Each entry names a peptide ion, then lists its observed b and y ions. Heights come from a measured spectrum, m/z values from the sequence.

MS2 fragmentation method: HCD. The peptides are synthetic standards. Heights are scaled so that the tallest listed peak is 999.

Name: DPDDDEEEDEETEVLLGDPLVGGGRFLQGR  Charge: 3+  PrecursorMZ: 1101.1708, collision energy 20
328.114/160 = b3
417.241/48 = y7²⁺
443.141/205 = b4
474.262/251 = y9²⁺
523.796/77 = y10²⁺
558.168/178 = b5
628.865/854 = y12²⁺
686.378/64 = y13²⁺
687.210/290 = b6
714.889/999 = y14²⁺
771.431/447 = y15²⁺
816.253/168 = b7
827.973/499 = y16²⁺
877.507/151 = y17²⁺
942.029/136 = y18²⁺
945.296/182 = b8
992.552/162 = y19²⁺
1057.074/187 = y20²⁺
1060.323/103 = b9
1121.595/250 = y21²⁺
1243.630/454 = y23²⁺
1308.151/384 = y24²⁺
1372.672/169 = y25²⁺
1430.186/247 = y26²⁺
1471.657/59 = b27²⁺
1487.699/229 = y27²⁺
1545.213/95 = y28²⁺
1647.566/59 = b14
1873.734/60 = b16

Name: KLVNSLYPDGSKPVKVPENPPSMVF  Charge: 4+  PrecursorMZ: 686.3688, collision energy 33
166.086/999 = y1
242.186/37 = b2
265.155/117 = y2
341.255/57 = b3
455.298/25 = b4
542.330/39 = b5
651.367/28 = b18³⁺
651.856/18 = b12²⁺
655.414/145 = b6
672.355/11 = y12²⁺
677.333/40 = y6
689.381/33 = b19³⁺
700.383/12 = b13²⁺
721.732/59 = b20³⁺
754.083/16 = b21³⁺
783.093/169 = b22³⁺
818.477/251 = b7
826.774/93 = b23³⁺
859.796/18 = b24³⁺
863.499/82 = b16²⁺
962.995/19 = y18²⁺
976.546/42 = b18²⁺
1030.557/61 = b9
1033.568/107 = b19²⁺
1087.578/23 = b10
1174.610/50 = b11

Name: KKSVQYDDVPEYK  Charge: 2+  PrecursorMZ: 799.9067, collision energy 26
147.113/216 = y1
257.197/313 = b2
310.176/718 = y2
344.229/40 = b3
439.219/42 = y3
443.298/151 = b4
536.271/999 = y4
571.356/130 = b5
635.340/678 = y5
645.322/91 = b11²⁺
726.854/259 = b12²⁺
734.420/93 = b6
735.859/697 = y12²⁺
750.367/108 = y6
849.446/134 = b7
865.394/75 = y7
964.473/520 = b8
1028.457/175 = y8
1063.542/619 = b9
1156.516/156 = y9
1255.584/92 = y10
1289.637/330 = b11
1342.616/382 = y11
1452.701/80 = b12
1470.711/39 = y12

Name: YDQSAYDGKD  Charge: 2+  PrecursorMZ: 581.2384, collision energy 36
134.045/51 = y1
262.140/355 = y2
279.098/734 = b2
299.129/31 = y5²⁺
319.161/999 = y3
407.156/204 = b3
434.188/825 = y4
494.188/64 = b4
565.225/63 = b5
597.251/599 = y5
668.289/456 = y6
755.321/581 = y7
883.379/123 = y8
998.406/269 = y9

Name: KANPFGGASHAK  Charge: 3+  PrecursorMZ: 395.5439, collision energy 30
147.113/164 = y1
200.139/26 = b2
218.150/73 = y2
221.624/22 = y4²⁺
257.143/165 = y5²⁺
279.655/21 = b5²⁺
285.653/143 = y6²⁺
308.166/28 = b6²⁺
314.182/472 = b3
355.209/205 = y3
411.235/664 = b4
436.225/86 = y9²⁺
442.241/211 = y4
513.278/95 = y5
558.303/24 = b5
570.299/181 = y6
615.325/22 = b6
627.321/999 = y7
672.346/47 = b7
743.383/17 = b8
774.389/75 = y8
871.442/22 = y9

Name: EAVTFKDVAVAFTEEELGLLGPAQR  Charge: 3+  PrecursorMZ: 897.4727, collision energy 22
175.119/62 = y1
303.178/20 = y2
471.267/522 = y4
528.289/999 = y5
566.306/33 = b11²⁺
639.840/21 = b12²⁺
641.373/254 = y6
690.364/27 = b13²⁺
754.457/105 = y7
791.393/18 = b7
811.478/258 = y8
819.406/58 = b15²⁺
883.928/168 = b16²⁺
890.462/50 = b8
924.562/59 = y9
940.470/88 = b17²⁺
961.499/129 = b9
968.981/180 = b18²⁺
1025.523/123 = b19²⁺
1060.567/123 = b10
1082.065/69 = b20²⁺
1110.575/44 = b21²⁺
1131.604/53 = b11
1182.648/38 = y11
1278.673/50 = b12
1379.721/18 = b13